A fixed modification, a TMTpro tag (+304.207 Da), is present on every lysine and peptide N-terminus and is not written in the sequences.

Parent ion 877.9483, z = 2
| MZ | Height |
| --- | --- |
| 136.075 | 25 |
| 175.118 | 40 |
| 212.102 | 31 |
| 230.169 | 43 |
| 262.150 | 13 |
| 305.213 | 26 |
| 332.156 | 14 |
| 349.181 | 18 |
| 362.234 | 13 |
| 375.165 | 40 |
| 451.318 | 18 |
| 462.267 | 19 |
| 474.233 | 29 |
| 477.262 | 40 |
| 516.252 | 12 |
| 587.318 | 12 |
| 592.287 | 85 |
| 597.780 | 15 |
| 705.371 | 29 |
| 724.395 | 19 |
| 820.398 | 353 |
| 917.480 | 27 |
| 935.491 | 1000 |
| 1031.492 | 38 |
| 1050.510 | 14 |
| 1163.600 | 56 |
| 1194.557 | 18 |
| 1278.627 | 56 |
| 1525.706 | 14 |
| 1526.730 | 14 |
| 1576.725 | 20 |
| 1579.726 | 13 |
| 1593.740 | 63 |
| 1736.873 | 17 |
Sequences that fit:
- GDDLDPNYVLSSR (prob. 99%)
Precursor error: +0.7 ppm; Intensity explained: 90%; Backbone bonds with an ion: 11 of 12; Precursor neutral mass: 1753.882 Da; Specificity: one end was not made by the enzyme; Residues the ladder does not order: P6-N7
Matched peaks: [(136.075, "Y immonium"), (175.118, "y1"), (212.102, "int PN"), (262.150, "y2"), (305.213, "cleaved tag"), (332.156, "y3-NH3"), (349.181, "y3"), (362.234, "b1"), (375.165, "int PNY"), (462.267, "y4"), (474.233, "int PNYV"), (477.262, "b2"), (587.318, "int PNYVL"), (592.287, "b3"), (705.371, "b4"), (724.395, "y6"), (820.398, "b5"), (917.480, "y8-H2O"), (935.491, "y8"), (1031.492, "b7"), (1050.510, "y9"), (1163.600, "y10"), (1194.557, "b8"), (1278.627, "y11")]

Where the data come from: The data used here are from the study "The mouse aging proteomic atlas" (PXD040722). Sample organism: Mus musculus. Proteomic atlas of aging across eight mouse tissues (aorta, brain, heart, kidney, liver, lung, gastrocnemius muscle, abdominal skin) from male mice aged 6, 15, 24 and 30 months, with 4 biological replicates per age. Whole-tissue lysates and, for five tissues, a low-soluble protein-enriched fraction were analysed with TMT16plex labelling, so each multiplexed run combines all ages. Tissue pulverised in liquid nitrogen; whole-tissue lysate in Laemmli buffer or low-soluble fraction after SDS/water washes; S-Trap trypsin digestion, TMT16plex labelling, high-pH RP fractionation; nano-LC C18 on Orbitrap Fusion Lumos, positive DDA. Sample conditions: strain: C57BL/6J; genotype: wild type; mixed in run: ages 6, 15, 24 and 30 months. The proteins underwent trypsin digestion. Instrument for these spectra: Orbitrap Fusion Lumos.